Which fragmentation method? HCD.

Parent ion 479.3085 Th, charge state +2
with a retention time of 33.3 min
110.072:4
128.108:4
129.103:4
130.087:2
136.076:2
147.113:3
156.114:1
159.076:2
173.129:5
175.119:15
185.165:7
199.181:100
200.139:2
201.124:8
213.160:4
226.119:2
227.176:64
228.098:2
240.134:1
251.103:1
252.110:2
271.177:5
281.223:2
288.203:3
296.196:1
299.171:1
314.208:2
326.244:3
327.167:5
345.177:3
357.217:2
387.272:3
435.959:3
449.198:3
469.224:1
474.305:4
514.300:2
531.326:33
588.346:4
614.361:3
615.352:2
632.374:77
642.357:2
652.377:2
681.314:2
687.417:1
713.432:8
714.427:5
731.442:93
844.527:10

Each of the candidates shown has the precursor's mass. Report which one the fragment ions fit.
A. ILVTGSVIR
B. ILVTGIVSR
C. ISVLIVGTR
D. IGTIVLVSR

The peptide is ILVTGSVIR (A). The number of matched b and y ions is 10 for A, 8 for B, 3 for C and 3 for D.

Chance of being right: 99%
Fragment ions: {"int. TG": 159.076, "int. VT-CO": 173.129, "y1": 175.119, "int. LV-CO": 185.165, "a2": 199.181, "int. VT": 201.124, "int. LV": 213.160, "b2": 227.176, "y2-NH3": 271.177, "y2": 288.203, "int. LVT-H2O": 296.196, "int. LVT": 314.208, "b3": 326.244, "int. VTGS": 345.177, "y7-H2O^2": 357.217, "y3": 387.272, "y4": 474.305, "y5-NH3": 514.300, "y5": 531.326, "y6-H2O": 614.361, "y6-NH3": 615.352, "y6": 632.374, "y7-H2O": 713.432, "y7": 731.442, "y8": 844.527}